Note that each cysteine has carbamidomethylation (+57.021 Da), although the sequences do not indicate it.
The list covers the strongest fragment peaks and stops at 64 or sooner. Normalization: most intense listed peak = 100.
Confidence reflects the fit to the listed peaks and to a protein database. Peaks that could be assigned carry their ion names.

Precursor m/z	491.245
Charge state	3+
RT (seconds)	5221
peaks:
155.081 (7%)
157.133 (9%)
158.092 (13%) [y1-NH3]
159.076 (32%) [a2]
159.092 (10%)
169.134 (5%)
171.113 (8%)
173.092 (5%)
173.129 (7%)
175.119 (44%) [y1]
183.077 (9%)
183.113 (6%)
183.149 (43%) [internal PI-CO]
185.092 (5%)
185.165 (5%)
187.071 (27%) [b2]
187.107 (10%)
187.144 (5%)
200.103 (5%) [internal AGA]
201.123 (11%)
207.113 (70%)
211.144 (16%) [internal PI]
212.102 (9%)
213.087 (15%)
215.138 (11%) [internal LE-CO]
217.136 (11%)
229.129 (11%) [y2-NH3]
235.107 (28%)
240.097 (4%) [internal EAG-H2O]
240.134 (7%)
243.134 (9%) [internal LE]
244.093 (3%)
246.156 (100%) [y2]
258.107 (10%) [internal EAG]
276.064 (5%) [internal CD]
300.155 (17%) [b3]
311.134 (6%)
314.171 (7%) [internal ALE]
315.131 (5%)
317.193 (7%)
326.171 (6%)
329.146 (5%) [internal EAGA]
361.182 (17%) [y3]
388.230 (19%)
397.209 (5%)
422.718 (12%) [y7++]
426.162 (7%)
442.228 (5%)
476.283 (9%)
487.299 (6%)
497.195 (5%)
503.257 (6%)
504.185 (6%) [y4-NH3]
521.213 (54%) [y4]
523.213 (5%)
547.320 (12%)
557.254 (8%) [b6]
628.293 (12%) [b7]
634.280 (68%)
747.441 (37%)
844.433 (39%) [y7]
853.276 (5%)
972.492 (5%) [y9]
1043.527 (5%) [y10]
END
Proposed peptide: DALEAGAPILCDAR
Confidence in the match: near certain, 99%
Modifications: only the fixed ones; Formula: C61H102N18O22S; Calculated monoisotopic mass: 1470.7137 Da; Backbone bonds with an ion: 10 of 13; Organism: Ruegeria pomeroyi; Neutral mass: 1470.713 Da; Residues whose order the peaks leave open: D1-A2, P8-L10

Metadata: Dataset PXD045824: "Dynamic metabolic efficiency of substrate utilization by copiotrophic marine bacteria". Species in the dataset: Alteromonas macleodii and Ruegeria pomeroyi DSS-3. Digestion of the proteins employed trypsin. The measurements were made on Orbitrap Fusion.